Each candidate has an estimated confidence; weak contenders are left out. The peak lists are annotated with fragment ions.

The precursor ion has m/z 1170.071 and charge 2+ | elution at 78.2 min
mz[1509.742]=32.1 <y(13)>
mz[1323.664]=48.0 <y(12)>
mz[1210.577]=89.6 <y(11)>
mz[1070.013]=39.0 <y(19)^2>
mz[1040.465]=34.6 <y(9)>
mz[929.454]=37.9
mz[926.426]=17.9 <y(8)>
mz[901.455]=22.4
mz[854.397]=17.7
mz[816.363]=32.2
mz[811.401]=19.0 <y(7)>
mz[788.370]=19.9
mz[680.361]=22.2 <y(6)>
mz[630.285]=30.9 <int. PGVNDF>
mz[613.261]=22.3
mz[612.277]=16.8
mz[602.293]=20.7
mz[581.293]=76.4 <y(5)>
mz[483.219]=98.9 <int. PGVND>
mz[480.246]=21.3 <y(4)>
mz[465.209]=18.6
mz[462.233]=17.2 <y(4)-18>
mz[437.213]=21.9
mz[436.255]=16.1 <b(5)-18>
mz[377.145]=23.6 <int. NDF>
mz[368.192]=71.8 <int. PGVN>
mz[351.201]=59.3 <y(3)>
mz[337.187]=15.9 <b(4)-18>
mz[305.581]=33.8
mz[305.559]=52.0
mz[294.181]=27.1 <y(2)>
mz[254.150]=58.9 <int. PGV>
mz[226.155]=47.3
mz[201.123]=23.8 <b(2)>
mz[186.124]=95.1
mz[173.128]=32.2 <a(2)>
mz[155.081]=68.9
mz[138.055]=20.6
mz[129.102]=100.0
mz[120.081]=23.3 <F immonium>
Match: SLPGVNDFWLGINDMVTEGKF
Probability: 99%
Modified residues: none
Elemental formula: C107H159N25O32S
Calculated mass: 2338.1304 Da
Explained intensity: 58%
Cleavages seen: 12 of 20
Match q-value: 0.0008
Precursor neutral mass: 2338.127 Da
Termini: one end was not made by the enzyme
Stretches of unproven order: S1-L2, P3-F8, G11-I12, K20-F21

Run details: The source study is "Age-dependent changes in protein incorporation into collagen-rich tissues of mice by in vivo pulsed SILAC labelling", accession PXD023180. Source organism: Mus musculus. The sample: treatment: pulsed SILAC heavy lysine diet. Proteolysis was carried out with trypsin. Peptides were fragmented with HCD.